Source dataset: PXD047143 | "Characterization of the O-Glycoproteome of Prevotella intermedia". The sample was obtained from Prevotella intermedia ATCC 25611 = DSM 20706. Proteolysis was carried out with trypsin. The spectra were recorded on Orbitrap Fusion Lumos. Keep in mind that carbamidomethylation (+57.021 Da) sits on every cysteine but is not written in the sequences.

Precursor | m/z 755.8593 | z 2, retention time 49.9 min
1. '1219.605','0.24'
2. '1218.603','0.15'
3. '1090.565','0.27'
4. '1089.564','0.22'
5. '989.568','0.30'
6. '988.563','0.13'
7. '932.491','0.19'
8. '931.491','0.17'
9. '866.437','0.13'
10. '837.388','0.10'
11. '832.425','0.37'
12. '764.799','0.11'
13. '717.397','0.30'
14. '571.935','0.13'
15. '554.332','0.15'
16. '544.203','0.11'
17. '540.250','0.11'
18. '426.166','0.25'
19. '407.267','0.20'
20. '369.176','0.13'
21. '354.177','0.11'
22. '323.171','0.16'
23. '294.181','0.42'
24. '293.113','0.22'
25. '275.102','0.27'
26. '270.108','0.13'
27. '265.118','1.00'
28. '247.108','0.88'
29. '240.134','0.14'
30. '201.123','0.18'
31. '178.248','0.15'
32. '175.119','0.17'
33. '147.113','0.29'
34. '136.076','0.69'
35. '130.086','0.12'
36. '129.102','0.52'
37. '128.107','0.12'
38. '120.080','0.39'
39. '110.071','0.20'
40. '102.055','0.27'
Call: EYEGTVDYFLFK (prob. 99%)
Molecular formula: C73H99N13O22; Monoisotopic mass: 1509.7028 Da; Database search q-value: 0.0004; Measured neutral mass: 1509.704 Da; Residues whose order the peaks leave open: E1-Y2, G4-T5
Fragment matches: a2 (265.118), Imm-Y (136.076), y1-H2O (129.102), y2 (294.181), Imm-F (120.080), y6 (832.425), y5 (717.397), y1 (147.113), b2-H2O (275.102), y9 13C (1090.565), a1 (102.055), int. DYF (426.166), b2 (293.113), y9 (1089.564), y3 (407.267), y7 13C (932.491), int. TV (201.123), y7 (931.491), y10 (1218.603), y4 (554.332), y1-NH3 (130.086)